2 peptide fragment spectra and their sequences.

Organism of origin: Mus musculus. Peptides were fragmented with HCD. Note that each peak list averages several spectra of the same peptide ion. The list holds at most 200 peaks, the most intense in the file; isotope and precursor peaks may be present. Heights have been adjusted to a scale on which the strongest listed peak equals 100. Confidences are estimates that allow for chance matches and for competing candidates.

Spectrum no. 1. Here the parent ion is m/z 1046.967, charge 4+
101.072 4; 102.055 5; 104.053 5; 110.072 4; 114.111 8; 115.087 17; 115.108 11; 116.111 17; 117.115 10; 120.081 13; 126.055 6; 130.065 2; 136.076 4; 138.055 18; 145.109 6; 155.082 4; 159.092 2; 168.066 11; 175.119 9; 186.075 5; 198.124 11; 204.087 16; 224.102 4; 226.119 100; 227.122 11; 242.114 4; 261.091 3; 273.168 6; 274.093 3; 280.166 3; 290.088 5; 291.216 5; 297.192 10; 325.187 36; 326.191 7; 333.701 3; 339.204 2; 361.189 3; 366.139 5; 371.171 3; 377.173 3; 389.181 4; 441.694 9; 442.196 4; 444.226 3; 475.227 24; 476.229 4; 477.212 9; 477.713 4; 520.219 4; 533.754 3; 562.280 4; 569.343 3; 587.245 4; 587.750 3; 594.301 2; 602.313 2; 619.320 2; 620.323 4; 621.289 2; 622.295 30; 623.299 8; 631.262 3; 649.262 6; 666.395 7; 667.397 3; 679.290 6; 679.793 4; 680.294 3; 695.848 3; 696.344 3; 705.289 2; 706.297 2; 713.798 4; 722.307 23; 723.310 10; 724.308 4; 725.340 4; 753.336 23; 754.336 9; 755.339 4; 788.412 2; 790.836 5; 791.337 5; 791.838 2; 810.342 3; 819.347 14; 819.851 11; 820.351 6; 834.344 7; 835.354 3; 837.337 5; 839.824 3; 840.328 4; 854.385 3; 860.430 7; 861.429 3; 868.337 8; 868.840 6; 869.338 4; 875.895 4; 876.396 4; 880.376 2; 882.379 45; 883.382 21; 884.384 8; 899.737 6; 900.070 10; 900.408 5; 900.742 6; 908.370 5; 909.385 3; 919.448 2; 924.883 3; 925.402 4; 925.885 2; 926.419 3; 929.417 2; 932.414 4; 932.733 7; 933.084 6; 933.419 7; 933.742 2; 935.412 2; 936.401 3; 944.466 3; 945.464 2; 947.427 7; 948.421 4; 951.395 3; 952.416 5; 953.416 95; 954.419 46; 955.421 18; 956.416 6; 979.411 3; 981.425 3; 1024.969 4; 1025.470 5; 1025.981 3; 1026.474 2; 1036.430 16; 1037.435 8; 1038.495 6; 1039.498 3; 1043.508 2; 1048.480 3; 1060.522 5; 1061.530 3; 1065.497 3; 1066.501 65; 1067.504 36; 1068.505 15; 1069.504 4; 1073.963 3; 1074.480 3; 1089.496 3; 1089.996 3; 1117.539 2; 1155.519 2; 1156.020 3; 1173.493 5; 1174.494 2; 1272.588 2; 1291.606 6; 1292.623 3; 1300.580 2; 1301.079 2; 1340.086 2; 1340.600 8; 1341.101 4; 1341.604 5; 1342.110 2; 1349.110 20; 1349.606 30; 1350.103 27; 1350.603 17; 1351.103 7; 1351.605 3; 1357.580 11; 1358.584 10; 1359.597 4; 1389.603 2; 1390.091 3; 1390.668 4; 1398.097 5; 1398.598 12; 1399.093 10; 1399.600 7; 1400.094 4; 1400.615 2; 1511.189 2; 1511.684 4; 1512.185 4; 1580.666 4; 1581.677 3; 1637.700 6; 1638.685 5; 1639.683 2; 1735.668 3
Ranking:
* (itraq4)-QSDFMEALPQVPGSFMEGQLLGPGS(ph)PSHGAADC(cam)GGC(cam)LR (almost certain, 99%)
Backbone bonds with an ion: 23 of 37
Species: Mus musculus
Identified fragments: 226.12 (int. PQ) | 953.42 (b7) | 1066.50 (b8) | 954.42 (b7 iso1) | 882.38 (b6) | 1067.50 (b8 iso1) | 325.19 (int. PQV) | 1349.61 (y27-H3PO4 2+ iso1) | 622.30 (b4) | 1350.10 (y27-H3PO4 2+ iso2) | 475.23 (b3) | 753.34 (b5) | 722.31 (y6) | 883.38 (b6 iso1) | 1349.11 (y27-H3PO4 2+) | 955.42 (b7 iso2) | 1350.60 (y27-H3PO4 2+ iso3) | 116.11 (tag reporter) | 1036.43 (y10) | 1068.51 (b8 iso2) | 120.08 (imm F) | 1398.60 (y27 2+ iso1) | 198.12 (int. PQ-CO) | 115.11 (tag reporter) | 1357.58 (y13) | 227.12 (int. PQ iso1) | 1399.09 (y27 2+ iso2) | 117.12 (tag reporter) | 723.31 (y6 iso1) | 1358.58 (y13 iso1) | 175.12 (y1) | 754.34 (b5 iso1) | 114.11 (tag reporter) | 868.34 (y17 2+) | 884.38 (b6 iso2) | 1037.44 (y10 iso1) | 623.30 (b4 iso1) | 1399.60 (y27 2+ iso3) | 326.19 (int. PQV iso1) | 1038.50 (a8) | 868.84 (y17 2+ iso1) | 1637.70 (y17-H3PO4) | 679.29 (y13 2+) | 649.26 (int. PGSFME) | 273.17 (b1) | 145.11 (intact tag) | 1291.61 (b10) | 956.42 (b7 iso3) | 908.37 (y8) | 104.05 (imm M) | 791.34 (y16-H3PO4 2+ iso1) | 1398.10 (y27 2+) | 837.34 (y7) | 790.84 (y16-H3PO4 2+) | 102.06 (imm E) | 1173.49 (y11) | 1638.69 (y17-H3PO4 iso1) | 1025.47 (y21-H3PO4 2+ iso1) | 1512.19 (y30-H3PO4 2+ iso2) | 875.90 (y18-H3PO4 2+) | 155.08 (int. PG) | 713.80 (y14-H3PO4 2+) | 110.07 (imm H) | 1359.60 (y13 iso2) | 476.23 (b3 iso1) | 587.25 (y11 2+) | 224.10 (int. PGS-H2O) | 679.79 (y13 2+ iso1) | 869.34 (y17 2+ iso2) | 242.11 (int. PGS) | 562.28 (y5) | 1580.67 (y16-H3PO4) | 724.31 (y6 iso2) | 1069.50 (b8 iso3) | 101.07 (imm Q) | 876.40 (y18-H3PO4 2+ iso1) | 755.34 (b5 iso2) | 1024.97 (y21-H3PO4 2+) | 1511.68 (y30-H3PO4 2+ iso1) | 520.22 (int. PGSFM) | 840.33 (y16 2+ iso1) | 1390.67 (b11) | 725.34 (a5) | 389.18 (int. PGSF) | 839.82 (y16 2+) | 1581.68 (y16-H3PO4 iso1) | 924.88 (y18 2+) | 1292.62 (b10 iso1) | 979.41 (y9) | 587.75 (y11 2+ iso1) | 1025.98 (y21-H3PO4 2+ iso2) | 936.40 (b7-H2O iso1) | 1039.50 (a8 iso1) | 261.09 (int. ME) | 981.43 (y19 2+) | 1735.67 (y17) | 1073.96 (y21 2+) | 854.39 (a6) | 680.29 (y13 2+ iso2) | 1089.50 (y22-H3PO4 2+) | 909.39 (y8 iso1) | 1074.48 (y21 2+ iso1) | 1090.00 (y22-H3PO4 2+ iso1) | 339.20 (int. LPQ) | 1511.19 (y30-H3PO4 2+) | 1639.68 (y17-H3PO4 iso2) | 935.41 (b7-H2O) | 791.84 (y16-H3PO4 2+ iso2) | 1174.49 (y11 iso1) | 705.29 (y6-NH3) | 1301.08 (y26-H3PO4 2+ iso1) | 594.30 (a4) | 1026.47 (y21-H3PO4 2+ iso3) | 1300.58 (y26-H3PO4 2+) | 706.30 (y6-NH3 iso1)

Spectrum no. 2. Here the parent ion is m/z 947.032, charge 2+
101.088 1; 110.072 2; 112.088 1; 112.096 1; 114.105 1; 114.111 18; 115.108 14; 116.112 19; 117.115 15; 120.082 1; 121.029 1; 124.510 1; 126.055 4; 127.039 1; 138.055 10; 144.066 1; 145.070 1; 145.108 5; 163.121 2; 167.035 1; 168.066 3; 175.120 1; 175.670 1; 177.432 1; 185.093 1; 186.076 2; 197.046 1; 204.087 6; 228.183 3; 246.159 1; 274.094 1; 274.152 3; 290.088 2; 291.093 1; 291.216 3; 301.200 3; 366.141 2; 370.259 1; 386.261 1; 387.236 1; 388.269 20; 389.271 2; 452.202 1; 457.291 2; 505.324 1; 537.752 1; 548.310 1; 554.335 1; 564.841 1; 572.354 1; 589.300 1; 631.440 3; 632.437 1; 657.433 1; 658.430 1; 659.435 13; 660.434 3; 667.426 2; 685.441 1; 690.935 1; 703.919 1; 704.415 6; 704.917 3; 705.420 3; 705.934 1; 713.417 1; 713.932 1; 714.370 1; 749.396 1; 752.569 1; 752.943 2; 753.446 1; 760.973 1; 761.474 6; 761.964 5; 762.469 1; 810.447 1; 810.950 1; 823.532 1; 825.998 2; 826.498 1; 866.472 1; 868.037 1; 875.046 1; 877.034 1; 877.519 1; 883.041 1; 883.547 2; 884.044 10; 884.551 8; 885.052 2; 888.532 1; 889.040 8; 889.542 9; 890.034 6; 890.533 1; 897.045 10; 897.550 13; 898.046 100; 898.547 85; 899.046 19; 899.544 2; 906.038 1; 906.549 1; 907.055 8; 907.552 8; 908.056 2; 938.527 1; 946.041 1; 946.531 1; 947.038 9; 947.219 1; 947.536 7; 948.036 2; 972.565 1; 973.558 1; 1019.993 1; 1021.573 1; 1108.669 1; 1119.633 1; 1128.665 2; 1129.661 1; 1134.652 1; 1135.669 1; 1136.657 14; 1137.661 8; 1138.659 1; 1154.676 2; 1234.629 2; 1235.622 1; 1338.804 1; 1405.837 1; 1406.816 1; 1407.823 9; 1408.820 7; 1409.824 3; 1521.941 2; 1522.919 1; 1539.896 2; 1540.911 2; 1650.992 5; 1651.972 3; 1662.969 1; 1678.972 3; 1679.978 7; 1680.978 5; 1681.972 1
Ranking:
* (itraq4)-EIK(itraq4)PSERPLS(ph)PK(itraq4) (almost certain, 99%)
Backbone bonds with an ion: 8 of 11
Species: Mus musculus
Identified fragments: 898.05 (p-H3PO4 2+) | 898.55 (p-H3PO4 2+ iso1) | 388.27 (y2) | 116.11 (tag reporter) | 899.05 (p-H3PO4 2+ iso2) | 114.11 (tag reporter) | 117.12 (tag reporter) | 115.11 (tag reporter) | 1136.66 (y9-H3PO4) | 659.44 (b3) | 947.04 (p 2+) | 1407.82 (b10-H3PO4) | 1137.66 (y9-H3PO4 iso1) | 947.54 (p 2+ iso1) | 1408.82 (b10-H3PO4 iso1) | 761.47 (y11-H3PO4 2+) | 704.42 (b10-H3PO4 2+) | 145.11 (intact tag) | 761.96 (y11-H3PO4 2+ iso1) | 704.92 (b10-H3PO4 2+ iso1) | 291.22 (y1) | 274.15 (b1) | 631.44 (a3) | 705.42 (b10-H3PO4 2+ iso2) | 1409.82 (b10-H3PO4 iso2) | 660.43 (b3 iso1) | 1128.67 (b7) | 389.27 (y2 iso1) | 667.43 (y5-H3PO4) | 1234.63 (y9) | 457.29 (y3-H3PO4) | 948.04 (p 2+ iso2) | 1521.94 (y11-H3PO4) | 752.94 (b11-H3PO4 2+) | 899.54 (p-H3PO4 2+ iso3) | 387.24 (b2) | 753.45 (b11-H3PO4 2+ iso1) | 823.53 (y6-H3PO4) | 370.26 (y2-H2O) | 1138.66 (y9-H3PO4 iso2) | 1235.62 (y9 iso1) | 1522.92 (y11-H3PO4 iso1) | 762.47 (y11-H3PO4 2+ iso2) | 1129.66 (b7 iso1) | 972.57 (b6) | 1338.80 (b9) | 938.53 (p-NH3 2+) | 973.56 (b6 iso1) | 632.44 (a3 iso1) | 246.16 (a1) | 112.09 (imm R-NH3) | 564.84 (b7 2+) | 114.11 (tag reporter) | 185.09 (int. PS)